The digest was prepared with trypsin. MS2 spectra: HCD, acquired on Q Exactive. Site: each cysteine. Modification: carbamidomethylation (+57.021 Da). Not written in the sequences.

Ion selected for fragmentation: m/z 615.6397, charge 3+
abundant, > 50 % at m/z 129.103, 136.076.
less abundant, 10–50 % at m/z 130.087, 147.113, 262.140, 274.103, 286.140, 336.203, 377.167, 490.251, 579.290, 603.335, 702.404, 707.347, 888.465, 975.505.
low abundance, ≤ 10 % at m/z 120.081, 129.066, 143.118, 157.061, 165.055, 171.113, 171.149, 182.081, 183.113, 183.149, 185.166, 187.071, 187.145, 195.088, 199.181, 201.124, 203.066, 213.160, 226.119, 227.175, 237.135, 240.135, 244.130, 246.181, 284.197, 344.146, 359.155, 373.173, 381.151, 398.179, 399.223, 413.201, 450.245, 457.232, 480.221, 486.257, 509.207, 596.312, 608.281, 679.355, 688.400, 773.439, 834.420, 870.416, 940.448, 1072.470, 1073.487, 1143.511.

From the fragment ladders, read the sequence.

The precursor, m/z 615.6397 with charge state 3+, has neutral mass 1843.897 Da.

y series, read from the C-terminus, starting from water plus a proton (19.018):
y1 147.113: +128.095 = K
y2 262.140: +115.027 = D
y3 377.167: +115.027 = D
y4 490.251: +113.084 = L/I
y5 603.335: +113.084 = L/I
y6 702.404: +99.069 = V
y7 773.439: +71.035 = A
y8 888.465: +115.026 = D
y9 975.505: +87.040 = S
The gap from the last y ion to the whole peptide (MH+) is 869.40, which corresponds to a gap that this step does not resolve

b ladder from the N-terminus, baseline proton = 1.007:
b(n) 336.203: +335.196 = a gap that this step does not resolve
b(n) 450.245: +114.042 = possibly N, or G + G
b(n) 579.290: +129.045 = E
b(n) 707.347: +128.057 = Q
b(n) 870.416: +163.069 = Y
b(n) 1072.470: +202.054 = maybe D + S; order not shown
b(n) 1143.511: +71.041 = A

Result: <335.196><114.042>EQYSDAVLLDDK, incomplete where a mass is shown. L = Leu or Ile.

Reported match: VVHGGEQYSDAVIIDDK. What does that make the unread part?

335.196: VVH, 335.196 by calculation
114.042: GG, 114.043 by calculation
Whole peptide: calculated 1843.895 Da, measured 1843.897.

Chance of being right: 0.99
Peak identities: 129.103 y1-18, 130.087 y1-17, 136.076 immonium Y, 143.118 int AV-28, 147.113 y1, 171.113 int AV, 171.149 a2, 185.166 int VI-28, 187.071 int GE, 195.088 int HG, 199.181 int II-28, 203.066 int SD, 213.160 int VI, 227.175 int II, 237.135 int VH, 244.130 y2-18, 262.140 y2, 274.103 int SDA, 284.197 int AVI, 286.140 int DAV, 336.203 b3, 344.146 int IDD, 359.155 y3-18, 373.173 int SDAV, 377.167 y3, 381.151 int HGGE, 399.223 int DAVI, 450.245 b5, 457.232 int IIDD, 490.251 y4, 579.290 b6, 603.335 y5, 679.355 a7, 702.404 y6, 707.347 b7, 773.439 y7, 870.416 b8, 888.465 y8, 975.505 y9, 1072.470 b10, 1143.511 b11